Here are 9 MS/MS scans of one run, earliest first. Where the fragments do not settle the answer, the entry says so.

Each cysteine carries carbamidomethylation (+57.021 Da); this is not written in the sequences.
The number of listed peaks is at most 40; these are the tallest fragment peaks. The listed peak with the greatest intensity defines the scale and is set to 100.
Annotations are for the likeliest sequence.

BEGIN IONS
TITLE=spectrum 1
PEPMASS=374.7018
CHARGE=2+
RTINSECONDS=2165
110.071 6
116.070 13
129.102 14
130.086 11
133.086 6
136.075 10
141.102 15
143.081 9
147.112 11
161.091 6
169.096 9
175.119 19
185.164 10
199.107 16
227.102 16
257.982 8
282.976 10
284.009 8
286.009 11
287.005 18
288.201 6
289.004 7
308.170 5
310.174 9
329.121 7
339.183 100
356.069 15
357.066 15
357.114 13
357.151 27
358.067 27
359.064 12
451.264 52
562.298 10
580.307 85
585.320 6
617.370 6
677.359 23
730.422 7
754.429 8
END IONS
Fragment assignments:
175.12  y1
288.20  y2
451.26  y3
580.31  y4
677.36  y5
339.18  y5^2
169.10  b2
562.30  y4-18
141.10  a2
199.11  PE-28 internal
227.10  PE internal
136.08  imm Y
Sequence: APEYIR - confident, 99%
Explained intensity: 54%
Stretches of unproven order: none

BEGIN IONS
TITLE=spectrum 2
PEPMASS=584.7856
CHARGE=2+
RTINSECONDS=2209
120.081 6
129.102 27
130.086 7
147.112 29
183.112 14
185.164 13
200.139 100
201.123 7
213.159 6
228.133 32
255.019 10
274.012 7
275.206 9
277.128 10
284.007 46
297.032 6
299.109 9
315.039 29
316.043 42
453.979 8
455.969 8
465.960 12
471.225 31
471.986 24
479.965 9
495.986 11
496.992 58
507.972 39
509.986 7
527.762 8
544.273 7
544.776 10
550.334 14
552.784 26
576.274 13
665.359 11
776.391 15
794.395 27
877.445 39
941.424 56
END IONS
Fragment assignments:
147.11  y1
275.21  y2
550.33  y4
665.36  y5
794.40  y6
941.42  y7
471.23  y7^2
527.76  y8^2
228.13  b2
129.10  y1-18
130.09  y1-17
776.39  y6-18
200.14  a2
552.78  p-64^2
576.27  p-17^2
120.08  imm F
Sequence: NLM[Oxidation]EDFQKK - confident, 99%
Explained intensity: 49%
Stretches of unproven order: F6-Q7

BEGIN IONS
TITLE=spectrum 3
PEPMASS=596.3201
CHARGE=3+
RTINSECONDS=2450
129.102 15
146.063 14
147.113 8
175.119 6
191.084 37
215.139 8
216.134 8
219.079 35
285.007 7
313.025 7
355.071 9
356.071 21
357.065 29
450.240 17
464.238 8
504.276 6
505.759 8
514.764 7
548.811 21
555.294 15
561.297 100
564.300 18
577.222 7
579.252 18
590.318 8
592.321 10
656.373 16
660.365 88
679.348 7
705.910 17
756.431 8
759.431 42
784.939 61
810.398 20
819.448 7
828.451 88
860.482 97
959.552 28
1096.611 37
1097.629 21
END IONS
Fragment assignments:
175.12  y1
504.28  y4
561.30  y5
660.37  y6
759.43  y7
860.48  y8
959.55  y9
1096.61  y10
548.81  y10^2
656.37  y12^2
705.91  y13^2
756.43  y14^2
784.94  y15^2
828.45  y16^2
219.08  b2
464.24  b9^2
514.76  b10^2
564.30  b11^2
819.45  y16-18^2
810.40  b8-18
505.76  b10-18^2
555.29  b11-18^2
191.08  a2
590.32  p-18^3
216.13  SK internal
Sequence: MSGTVSKHVTVVGELSR - confident, 99%
Explained intensity: 80%
Stretches of unproven order: S6-K7, E14-S16

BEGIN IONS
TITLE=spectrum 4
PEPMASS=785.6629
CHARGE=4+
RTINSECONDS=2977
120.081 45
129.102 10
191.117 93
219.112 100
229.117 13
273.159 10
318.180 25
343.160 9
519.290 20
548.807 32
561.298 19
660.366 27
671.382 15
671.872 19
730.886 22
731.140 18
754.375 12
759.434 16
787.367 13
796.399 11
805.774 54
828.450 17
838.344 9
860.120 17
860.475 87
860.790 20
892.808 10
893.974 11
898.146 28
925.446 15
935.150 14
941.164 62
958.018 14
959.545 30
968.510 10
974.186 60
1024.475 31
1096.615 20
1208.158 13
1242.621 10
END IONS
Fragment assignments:
561.30  y5
660.37  y6
759.43  y7
860.48  y8
959.55  y9
1096.62  y10
548.81  y10^2
828.45  y16^2
893.97  y17^2
958.02  y18^2
1208.16  y22^2
805.77  y22^3
898.15  y24^3
941.16  y25^3
974.19  y26^3
730.89  y26^4
219.11  b2
318.18  b3
860.12  b23^3
191.12  a2
229.12  VE internal
343.16  VEN internal
120.08  imm F
731.14  y26^4 iso1
Sequence: AFVENYPQFKKMSGTVSKHVTVVGELSR with an M+1 precursor - fairly confident, 85%
Explained intensity: 78%
Stretches of unproven order: A1-F2, N5-Y6, P7-K10, S13-K18, G24-R28

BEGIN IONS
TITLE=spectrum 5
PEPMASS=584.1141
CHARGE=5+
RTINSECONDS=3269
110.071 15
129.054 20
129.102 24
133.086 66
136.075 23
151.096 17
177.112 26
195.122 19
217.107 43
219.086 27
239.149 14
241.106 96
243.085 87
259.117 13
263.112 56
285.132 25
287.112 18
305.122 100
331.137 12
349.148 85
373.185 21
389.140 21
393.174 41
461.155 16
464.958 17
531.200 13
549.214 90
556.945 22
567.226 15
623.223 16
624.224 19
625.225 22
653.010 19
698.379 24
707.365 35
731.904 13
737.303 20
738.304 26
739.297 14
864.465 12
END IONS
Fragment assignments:
731.90  y12^2
864.47  y14^2
653.01  y16^3
707.37  y17^3
698.38  b7
129.10  y1-18
110.07  imm H
136.08  imm Y
Sequence: GLKGVENVYTQHQPFLHETLDHLIK - tentative, 60%

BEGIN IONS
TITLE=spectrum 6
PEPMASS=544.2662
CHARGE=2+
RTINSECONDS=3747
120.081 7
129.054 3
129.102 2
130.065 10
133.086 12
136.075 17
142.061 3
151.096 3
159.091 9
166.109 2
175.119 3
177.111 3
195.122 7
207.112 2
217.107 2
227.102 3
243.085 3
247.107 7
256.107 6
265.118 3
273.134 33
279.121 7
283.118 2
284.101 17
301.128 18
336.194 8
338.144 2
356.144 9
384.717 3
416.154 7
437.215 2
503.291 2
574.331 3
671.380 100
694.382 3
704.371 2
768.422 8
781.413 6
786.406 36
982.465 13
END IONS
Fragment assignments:
175.12  y1
503.29  y4
574.33  y5
671.38  y6
336.19  y6^2
786.41  y7
301.13  b2
416.15  b3
283.12  b2-18
284.10  b2-17
273.13  a2
159.09  imm W
Sequence: NWDPAQLSR with an M+1 precursor - fairly confident, 90%
Explained intensity: 62%
Stretches of unproven order: N1-W2, Q6-S8

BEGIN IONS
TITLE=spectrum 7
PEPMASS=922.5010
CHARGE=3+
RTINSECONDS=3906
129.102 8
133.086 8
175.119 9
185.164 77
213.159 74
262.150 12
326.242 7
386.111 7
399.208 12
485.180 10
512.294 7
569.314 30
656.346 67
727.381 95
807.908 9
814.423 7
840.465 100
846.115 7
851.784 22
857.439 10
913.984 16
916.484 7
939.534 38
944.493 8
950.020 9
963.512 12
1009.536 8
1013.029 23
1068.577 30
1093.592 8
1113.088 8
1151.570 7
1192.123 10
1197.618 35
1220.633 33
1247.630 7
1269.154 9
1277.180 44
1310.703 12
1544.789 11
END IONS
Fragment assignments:
175.12  y1
262.15  y2
399.21  y3
512.29  y4
569.31  y5
656.35  y6
727.38  y7
840.47  y8
939.53  y9
1068.58  y10
1197.62  y11
1310.70  y12
1544.79  y14
944.49  y17^2
1013.03  y18^2
1113.09  y20^2
1192.12  y22^2
1220.63  y23^2
1277.18  y24^2
851.78  y24^3
213.16  b2
326.24  b3
1093.59  b11
913.98  b17^2
963.51  b18^2
185.16  a2
Sequence: IVLGGTTVHNTKSFLEEVLASGLHSR - confident, 99%
Explained intensity: 88%
Stretches of unproven order: I1-V2, G5-T6, T7-V8, N10-T11, S13-F14

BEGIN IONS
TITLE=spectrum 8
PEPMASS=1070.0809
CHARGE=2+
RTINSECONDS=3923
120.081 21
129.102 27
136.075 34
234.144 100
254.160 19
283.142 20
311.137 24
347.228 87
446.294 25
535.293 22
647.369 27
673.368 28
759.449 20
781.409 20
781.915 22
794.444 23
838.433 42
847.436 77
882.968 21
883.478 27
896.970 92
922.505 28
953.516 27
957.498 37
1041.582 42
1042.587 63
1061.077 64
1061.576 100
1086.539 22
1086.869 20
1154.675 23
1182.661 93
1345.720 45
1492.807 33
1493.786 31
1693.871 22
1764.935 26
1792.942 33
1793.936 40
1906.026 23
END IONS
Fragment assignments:
234.14  y2
347.23  y3
446.29  y4
647.37  y6
794.44  y7
957.50  y8
1493.79  y12
254.16  b2
759.45  b6
922.51  b7
535.29  b8^2
1182.66  b9
1345.72  b10
673.37  b10^2
1492.81  b11
1693.87  b13
847.44  b13^2
1792.94  b14
896.97  b14^2
1906.03  b15
953.52  b15^2
129.10  y1-18
781.41  b12-18^2
838.43  b13-18^2
1154.68  a9
1764.94  a14
1061.08  p-18^2
1061.58  p-17^2
283.14  YF-28 internal
311.14  YF internal
120.08  imm F
136.08  imm Y
781.92  b12-18^2 iso1
1793.94  b14 iso1
Sequence: RPKYTIYFIYFSNVISK - confident, 99%
Explained intensity: 87%
Stretches of unproven order: R1-P2, K3-T5, S12-N13, S16-K17

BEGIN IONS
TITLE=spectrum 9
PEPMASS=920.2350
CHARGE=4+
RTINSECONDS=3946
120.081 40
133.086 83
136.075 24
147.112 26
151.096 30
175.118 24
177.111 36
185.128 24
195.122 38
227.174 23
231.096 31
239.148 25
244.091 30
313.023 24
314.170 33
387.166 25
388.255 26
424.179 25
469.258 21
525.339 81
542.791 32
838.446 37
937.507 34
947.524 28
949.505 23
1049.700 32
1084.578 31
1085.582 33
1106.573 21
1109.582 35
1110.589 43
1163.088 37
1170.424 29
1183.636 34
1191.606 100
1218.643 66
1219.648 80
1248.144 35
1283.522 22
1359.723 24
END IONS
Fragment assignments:
175.12  y1
1163.09  y21^2
1191.61  y22^2
1248.14  y23^2
838.45  b7
937.51  b8
469.26  b8^2
1084.58  b9
542.79  b9^2
1183.64  b10
1110.59  y10-17
314.17  EAL internal
120.08  imm F
136.08  imm Y
1085.58  b9 iso1
Sequence: DRPQDIIVFVIGGATYEEALTVYNLNRTTPGVR - tentative, 60%

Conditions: Origin (species): Homo sapiens. The proteins underwent trypsin digestion. Note that fragmentation was by HCD.